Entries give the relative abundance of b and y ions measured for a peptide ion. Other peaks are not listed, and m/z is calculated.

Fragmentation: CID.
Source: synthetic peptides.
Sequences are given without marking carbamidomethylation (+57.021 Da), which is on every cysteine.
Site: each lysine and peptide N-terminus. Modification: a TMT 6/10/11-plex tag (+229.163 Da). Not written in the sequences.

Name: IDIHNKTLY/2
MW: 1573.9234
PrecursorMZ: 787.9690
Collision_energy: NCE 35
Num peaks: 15
343.254 15 b1
458.281 86 b2
559.332 2 y7^2
571.365 21 b3
590.366 24 b6^2
616.845 2 y8^2
640.890 42 b7^2
697.432 100 b8^2
708.424 22 b4
753.471 16 y4
822.467 11 b5
867.514 27 y5
1004.573 37 y6
1117.657 54 y7
1232.684 26 y8

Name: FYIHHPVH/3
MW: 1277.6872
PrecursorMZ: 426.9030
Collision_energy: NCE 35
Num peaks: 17
156.077 49 y1
245.132 31 y4^2
255.145 8 y2
313.662 11 y5^2
352.198 37 y3
370.204 3 y6^2
377.239 3 b1
395.726 29 b4^2
464.256 47 b5^2
489.257 14 y4
512.782 12 b6^2
540.302 14 b2
562.316 100 b7^2
626.316 7 y5
653.386 49 b3
790.445 48 b4
927.504 3 b5

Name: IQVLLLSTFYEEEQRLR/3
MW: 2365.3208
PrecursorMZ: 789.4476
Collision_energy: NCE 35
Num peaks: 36
286.685 20 y4^2
288.203 5 y2
343.254 22 b1
351.206 13 y5^2
415.728 27 y6^2
444.304 4 y3
471.313 25 b2
480.249 4 y7^2
561.781 5 y8^2
570.381 31 b3
572.363 9 y4
635.315 9 y9^2
683.465 73 b4
685.839 13 y10^2
701.405 9 y5
729.355 7 y11^2
796.549 53 b5
830.448 5 y6
842.439 7 y13^2
898.981 33 y14^2
909.633 29 b6
948.515 27 y15^2
959.490 5 y7
996.665 13 b7
1012.544 100 y16^2
1040.070 65 b15^2
1096.612 60 b16^2
1097.713 16 b8
1122.554 7 y8
1269.622 4 y9
1407.845 4 b10
1457.702 2 y11
1536.887 7 b11
1665.930 4 b12
1794.973 5 b13
1796.954 2 y14

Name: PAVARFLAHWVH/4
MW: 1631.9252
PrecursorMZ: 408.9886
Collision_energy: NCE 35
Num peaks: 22
156.077 19 y1
255.145 3 y2
289.645 14 y4^2
325.164 2 y5^2
355.863 2 y8^3
362.737 10 b5^2
379.542 1 y9^3
381.706 1 y6^2
398.260 29 b2
436.271 9 b6^2
441.224 18 y3
455.240 5 y7^2
460.270 17 b10^3
492.813 22 b7^2
493.293 18 b11^3
497.328 2 b3
528.332 100 b8^2
568.366 4 b4
578.283 5 y4
596.861 28 b9^2
653.862 1 y11^2
689.901 2 b10^2

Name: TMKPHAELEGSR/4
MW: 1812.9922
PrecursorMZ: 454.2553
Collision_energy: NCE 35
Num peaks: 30
175.119 6 y1
262.151 1 y2
281.153 2 y5^2
319.172 21 y3
331.218 3 b1
332.502 1 y9^3
345.674 3 y6^2
351.881 65 b5^3
375.560 30 b6^3
381.193 4 y7^2
410.262 68 b3^2
418.574 100 b7^3
448.215 29 y4
456.269 2 b8^3
458.788 10 b4^2
462.258 2 b2
495.268 6 y11^3
498.249 5 y9^2
499.283 15 b9^3
518.290 8 b10^3
527.318 81 b5^2
547.301 6 b11^3
561.299 46 y5
562.836 20 b6^2
627.357 14 b7^2
683.899 1 b8^2
690.342 21 y6
742.398 1 y11^2
761.379 12 y7
898.438 1 y8

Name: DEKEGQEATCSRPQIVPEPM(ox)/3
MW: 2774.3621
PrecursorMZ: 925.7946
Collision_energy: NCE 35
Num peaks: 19
263.106 3 y2
489.201 6 y4
573.314 2 b6^2
588.270 2 y5
637.835 3 b7^2
673.354 1 b8^2
701.354 1 y6
829.412 2 y7
847.409 1 b11^2
908.422 4 y16^2
960.540 1 b4
1038.015 3 b14^2
1094.557 18 b15^2
1144.091 100 b16^2
1145.620 3 b6
1151.572 3 y18^2
1192.618 1 b17^2
1257.139 74 b18^2
1501.714 1 y13

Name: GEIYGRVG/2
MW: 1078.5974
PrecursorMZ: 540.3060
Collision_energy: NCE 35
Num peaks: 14
175.108 2 y2
287.192 1 b1
331.209 1 y3
388.230 6 y4
416.234 8 b2
453.256 100 b6^2
502.790 10 b7^2
529.318 11 b3
551.294 10 y5
664.378 29 y6
692.382 8 b4
749.403 6 b5
793.420 5 y7
905.504 4 b6

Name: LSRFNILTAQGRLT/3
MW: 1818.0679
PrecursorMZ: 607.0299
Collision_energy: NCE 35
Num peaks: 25
293.697 7 b3^2
343.254 4 b1
389.251 1 y3
424.253 5 b5^2
430.286 2 b2
446.272 7 y4
480.795 7 b6^2
537.337 20 b7^2
586.387 100 b3
587.861 10 b8^2
623.379 13 b9^2
645.368 17 y6
687.409 17 b10^2
695.402 1 y12^2
715.919 12 b11^2
738.918 7 y13^2
746.416 37 y7
847.499 2 b5
859.500 17 y8
960.583 2 b6
972.584 4 y9
1073.667 2 b7
1086.627 1 y10
1233.695 2 y11
1245.752 1 b9

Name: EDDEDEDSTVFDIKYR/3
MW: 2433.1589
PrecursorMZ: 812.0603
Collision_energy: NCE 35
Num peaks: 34
338.182 2 y2
348.224 1 y3^2
359.213 4 b1
404.766 40 y4^2
462.279 2 y5^2
474.240 15 b2
535.813 6 y6^2
585.348 7 y7^2
589.267 30 b3
635.871 8 y8^2
679.388 100 y9^2
695.440 5 y3
718.309 13 b4
736.901 14 y10^2
801.422 17 y11^2
833.336 37 b5
858.936 8 y12^2
923.551 41 y5
962.379 11 b6
980.971 26 y14^2
1038.484 11 y15^2
1048.999 10 b14^2
1070.620 20 y6
1077.406 45 b7
1130.531 21 b15^2
1164.438 3 b8
1169.688 6 y7
1265.485 3 b9
1270.736 2 y8
1357.768 3 y9
1364.554 3 b10
1472.795 1 y10
1511.622 1 b11
1626.649 12 b12

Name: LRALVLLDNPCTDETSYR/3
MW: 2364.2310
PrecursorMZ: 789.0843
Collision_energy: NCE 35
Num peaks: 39
342.242 2 b4^2
343.254 3 b1
391.776 3 b5^2
425.214 2 y3
448.318 12 b6^2
504.860 14 b7^2
516.209 3 y8^2
526.262 8 y4
562.374 100 b8^2
564.735 17 y9^2
570.393 2 b3
619.395 46 b9^2
621.756 5 y10^2
655.305 19 y5
667.922 8 b10^2
679.270 5 y11^2
683.477 5 b4
735.812 10 y12^2
747.937 12 b11^2
770.332 14 y6
782.545 3 b5
841.888 2 y14^2
855.974 20 b13^2
871.379 15 y7
895.629 7 b6
898.430 3 y15^2
920.495 7 b14^2
933.949 2 y16^2
971.019 3 b15^2
1008.713 7 b7
1011.999 5 y17^2
1014.535 3 b16^2
1031.410 10 y8
1096.067 8 b17^2
1123.740 10 b8
1128.463 31 y9
1237.783 14 b9
1242.505 24 y10
1357.532 3 y11

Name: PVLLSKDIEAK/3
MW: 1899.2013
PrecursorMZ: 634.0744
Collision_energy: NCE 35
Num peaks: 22
188.642 1 y1^2
376.276 12 y1
426.291 17 b2
447.313 33 y2
539.375 21 b3
548.878 12 b6^2
576.355 21 y3
581.366 11 y6^2
606.392 100 b7^2
624.882 7 y7^2
652.460 12 b4
662.934 22 b8^2
681.424 33 y8^2
689.440 60 y4
727.455 46 b9^2
737.966 36 y9^2
739.492 10 b5
762.974 12 b10^2
787.500 17 y10^2
804.466 14 y5
1211.776 3 b7
1248.756 2 y7

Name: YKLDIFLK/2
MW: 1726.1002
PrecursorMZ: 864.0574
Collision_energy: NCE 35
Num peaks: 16
376.276 25 y1
393.234 3 b1
489.360 28 y2
546.347 2 b5^2
619.881 7 b6^2
636.428 20 y3
667.944 15 y7^2
676.423 9 b7^2
749.512 90 y4
750.491 48 b2
977.623 20 y6
978.602 100 b4
1091.687 15 b5
1238.755 21 b6
1334.881 8 y7
1351.839 27 b7

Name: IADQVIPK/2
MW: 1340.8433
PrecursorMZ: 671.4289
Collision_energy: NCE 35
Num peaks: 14
343.254 12 b1
376.276 12 y1
414.291 8 b2
473.328 100 y2
529.318 61 b3
586.413 20 y3
657.377 15 b4
685.481 6 y4
756.445 34 b5
813.540 35 y5
869.529 54 b6
928.567 10 y6
966.582 1 b7
999.604 15 y7